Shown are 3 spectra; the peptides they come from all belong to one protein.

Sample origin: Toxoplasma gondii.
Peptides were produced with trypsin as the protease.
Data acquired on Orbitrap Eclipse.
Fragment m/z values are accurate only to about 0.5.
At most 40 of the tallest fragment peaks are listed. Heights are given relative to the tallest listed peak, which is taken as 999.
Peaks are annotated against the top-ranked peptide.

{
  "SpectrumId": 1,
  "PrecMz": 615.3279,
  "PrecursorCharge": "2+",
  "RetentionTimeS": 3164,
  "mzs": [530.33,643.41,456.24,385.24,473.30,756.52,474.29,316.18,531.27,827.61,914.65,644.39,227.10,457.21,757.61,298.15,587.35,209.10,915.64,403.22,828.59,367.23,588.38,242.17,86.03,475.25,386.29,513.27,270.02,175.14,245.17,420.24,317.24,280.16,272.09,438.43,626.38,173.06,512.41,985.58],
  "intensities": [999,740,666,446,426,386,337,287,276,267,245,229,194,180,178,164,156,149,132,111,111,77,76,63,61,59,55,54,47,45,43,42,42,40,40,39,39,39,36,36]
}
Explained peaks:
175.14: y1
473.30: y5
530.33: y6
643.41: y7
756.52: y8
827.61: y9
914.65: y10
985.58: y11
245.17: b2
316.18: b3
403.22: b4
587.35: b6
512.41: y6-H2O
513.27: y6-NH3
626.38: y7-NH3
227.10: b2-H2O
298.15: b3-H2O
385.24: b4-H2O
456.24: b5-H2O
86.03: immonium L/I
386.29: b4-H2O M+1
457.21: b5-H2O M+1
531.27: y6 M+1
588.38: b6 M+1
644.39: y7 M+1
757.61: y8 M+1
828.59: y9 M+1
915.64: y10 M+1
Plausible peptides: {"[Acetyl]-TTASAIIGPSGGR": "high"}

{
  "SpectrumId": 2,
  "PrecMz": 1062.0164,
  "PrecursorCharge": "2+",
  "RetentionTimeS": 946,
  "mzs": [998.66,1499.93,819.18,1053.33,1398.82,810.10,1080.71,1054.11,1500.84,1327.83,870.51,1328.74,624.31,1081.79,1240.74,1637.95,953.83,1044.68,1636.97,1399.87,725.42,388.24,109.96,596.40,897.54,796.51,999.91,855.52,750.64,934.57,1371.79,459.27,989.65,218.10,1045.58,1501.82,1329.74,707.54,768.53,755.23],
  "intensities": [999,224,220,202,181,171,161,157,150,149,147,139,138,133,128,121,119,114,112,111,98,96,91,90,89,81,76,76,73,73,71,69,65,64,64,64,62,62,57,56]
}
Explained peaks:
1080.71: y9
1240.74: y10
1327.83: y11
1398.82: y12
1499.93: y13
1636.97: y14
819.18: y14++
953.83: y17++
218.10: b2
388.24: b4
624.31: b6
725.42: b7
796.51: b8
810.10: y14-H2O++
707.54: b7-H2O
459.27: a5
596.40: a6
1053.33: p-H2O++
1081.79: y9 M+1
1328.74: y11 M+1
1399.87: y12 M+1
1500.84: y13 M+1
1637.95: y14 M+1
Plausible peptides: {"GC[Carbamidomethyl]LGVHTASC[Carbamidomethyl]PQSHNTLRK": "high"}

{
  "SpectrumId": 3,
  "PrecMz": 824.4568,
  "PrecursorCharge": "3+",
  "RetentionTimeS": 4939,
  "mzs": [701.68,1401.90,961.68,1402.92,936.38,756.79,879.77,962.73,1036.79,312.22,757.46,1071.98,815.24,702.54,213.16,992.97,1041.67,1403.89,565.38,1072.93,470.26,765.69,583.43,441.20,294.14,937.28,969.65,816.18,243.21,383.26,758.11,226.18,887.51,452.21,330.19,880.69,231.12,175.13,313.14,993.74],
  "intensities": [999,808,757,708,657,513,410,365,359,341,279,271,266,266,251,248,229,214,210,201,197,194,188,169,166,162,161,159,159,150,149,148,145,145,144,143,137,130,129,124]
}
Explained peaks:
175.13: y1
565.38: y4
961.68: y8
1401.90: y13
701.68: y13++
765.69: y14++
815.24: y15++
879.77: y16++
936.38: y17++
992.97: y18++
1071.98: y20++
231.12: b2
330.19: b3
213.16: b2-H2O
312.22: b3-H2O
383.26: b4-H2O
470.26: b5-H2O
583.43: b6-H2O
962.73: y8 M+1
1402.92: y13 M+1
Plausible peptides: {"ETVASLLEVQPSGAQPLSVVYKR": "high"}

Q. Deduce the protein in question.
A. Bax inhibitor 1, related protein (TGME49_255895, S8F3E8).

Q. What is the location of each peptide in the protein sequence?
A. TTASAIIGPSGGR (2-14), ETVASLLEVQPSGAQPLSVVYKR (102-124), GCLGVHTASCPQSHNTLRK (495-513).

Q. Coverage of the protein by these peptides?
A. They cover 10% of the protein, 55 of its 556 residues.